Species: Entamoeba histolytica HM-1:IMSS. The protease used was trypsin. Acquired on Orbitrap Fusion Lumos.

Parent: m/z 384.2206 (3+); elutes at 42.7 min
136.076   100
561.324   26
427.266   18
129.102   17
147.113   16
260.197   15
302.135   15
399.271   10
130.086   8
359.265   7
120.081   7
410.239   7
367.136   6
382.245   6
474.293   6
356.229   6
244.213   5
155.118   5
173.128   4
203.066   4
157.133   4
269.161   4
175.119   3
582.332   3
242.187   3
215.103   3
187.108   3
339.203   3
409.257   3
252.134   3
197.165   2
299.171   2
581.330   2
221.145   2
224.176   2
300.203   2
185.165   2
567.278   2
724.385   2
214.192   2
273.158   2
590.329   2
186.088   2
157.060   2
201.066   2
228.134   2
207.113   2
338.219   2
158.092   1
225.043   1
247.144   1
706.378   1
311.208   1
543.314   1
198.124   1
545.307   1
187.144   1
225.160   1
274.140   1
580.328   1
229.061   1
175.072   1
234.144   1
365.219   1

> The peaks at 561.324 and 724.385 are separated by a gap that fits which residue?
The gap comes to 163.061. The residue that fits is tyrosine (Y), residue mass 163.063.

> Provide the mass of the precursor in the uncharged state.
The calculation (m/z − 1.00728) × 3 returns 1149.640 Da.

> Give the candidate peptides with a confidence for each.
KINAYSDVLK - 99%

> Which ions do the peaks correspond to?
136.08 [immonium Y] | 561.32 [y5] | 427.27 [b4] | 129.10 [y1-H2O] | 147.11 [y1] | 260.20 [y2] | 302.14 [internal SDV] | 399.27 [a4] | 130.09 [y1-NH3] | 359.27 [y3] | 410.24 [b4-NH3] | 474.29 [y4] | 356.23 [b3] | 203.07 [internal SD] | 242.19 [b2] | 215.10 [internal DV] | 187.11 [internal DV-CO] | 339.20 [b3-NH3] | 409.26 [b4-H2O] | 299.17 [internal INA] | 224.18 [b2-H2O] | 724.39 [y6] | 214.19 [a2] | 590.33 [b5] | 186.09 [internal NA] | 228.13 [internal IN] | 338.22 [b3-H2O] | 158.09 [internal NA-CO] | 706.38 [y6-H2O] | 543.31 [y5-H2O] | 225.16 [b2-NH3] | 175.07 [internal SD-CO]

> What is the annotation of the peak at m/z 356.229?
The peak at m/z 356.229 is the ion b3, which here means the first 3 residues (KIN), charge 1+.

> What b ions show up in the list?
b2, b3, b4 and b5.

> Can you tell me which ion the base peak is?
At m/z 136.076 the ion is immonium Y, which denotes the immonium ion of tyrosine.